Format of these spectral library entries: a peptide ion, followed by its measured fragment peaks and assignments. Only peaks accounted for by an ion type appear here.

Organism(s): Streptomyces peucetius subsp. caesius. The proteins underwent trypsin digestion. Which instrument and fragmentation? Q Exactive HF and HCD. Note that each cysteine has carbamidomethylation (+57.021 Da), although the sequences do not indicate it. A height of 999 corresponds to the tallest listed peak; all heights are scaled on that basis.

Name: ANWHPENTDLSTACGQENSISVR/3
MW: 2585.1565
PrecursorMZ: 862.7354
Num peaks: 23
186.0881 130 b2
201.1241 155 internal LS
218.0605 118 internal CG
232.0762 112 internal AC
274.1895 127 y2
329.1859 132 y6-H2O^2+
346.1181 219 internal CGQ
361.2192 830 y3
474.3078 205 y4
481.2324 203 a4
509.2246 325 b4
561.3369 393 y5
575.2805 144 y10^2+
675.3816 524 y6
804.4230 554 y7
932.4913 269 y8
972.4852 169 y9-NH3
989.5020 999 y9
1132.5216 195 y10-NH3
1149.5321 967 y10
1220.5735 361 y11
1321.6292 153 y12
1408.6702 166 y13
Confidence: 0.90

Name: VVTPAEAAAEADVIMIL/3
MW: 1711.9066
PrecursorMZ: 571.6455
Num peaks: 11
132.1022 657 y1
171.1494 999 a2
199.1443 878 b2
245.1842 419 y2
300.1890 342 b3
597.3276 319 b6
650.3491 298 b7-H2O
668.3599 288 b7
810.4214 242 b9
939.4813 283 b10
1125.5264 386 b12
Confidence: 0.99